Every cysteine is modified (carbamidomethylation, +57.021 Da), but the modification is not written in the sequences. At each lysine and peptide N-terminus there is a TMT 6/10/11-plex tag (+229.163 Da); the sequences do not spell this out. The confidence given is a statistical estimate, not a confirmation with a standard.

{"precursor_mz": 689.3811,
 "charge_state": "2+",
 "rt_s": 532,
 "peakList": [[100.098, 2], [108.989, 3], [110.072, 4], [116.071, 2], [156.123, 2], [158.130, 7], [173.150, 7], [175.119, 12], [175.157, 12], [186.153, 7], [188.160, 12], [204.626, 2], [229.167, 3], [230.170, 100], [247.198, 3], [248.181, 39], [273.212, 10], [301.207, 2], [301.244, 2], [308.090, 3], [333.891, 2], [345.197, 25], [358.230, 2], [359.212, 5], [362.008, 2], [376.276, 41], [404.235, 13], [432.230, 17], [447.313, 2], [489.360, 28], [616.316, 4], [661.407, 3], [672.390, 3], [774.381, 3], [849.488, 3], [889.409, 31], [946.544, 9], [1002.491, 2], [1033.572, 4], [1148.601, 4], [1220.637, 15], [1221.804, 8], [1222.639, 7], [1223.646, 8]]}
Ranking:
  DSPSTGDIK 99%
Precursor error: -5.6 ppm
Matched intensity: 60%
Protein: Large ribosomal subunit protein P2 (rplp2b, A7E2K4)
Species: Danio rerio
Observed mass: 1376.748 Da
Peak assignments:
m/z 230.170: whole tag
m/z 345.197: b1
m/z 376.276: y1
m/z 404.235: a2
m/z 432.230: b2
m/z 489.360: y2
m/z 616.316: b4
m/z 661.407: y4
m/z 774.381: b6
m/z 849.488: y6
m/z 889.409: b7
m/z 946.544: y7
m/z 1002.491: b8
m/z 1033.572: y8

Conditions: This sample is of Danio rerio origin. Recorded for this sample: material: testis; time: 21 days exposure. The peptides result from digestion with trypsin. Instrument of acquisition: Q Exactive.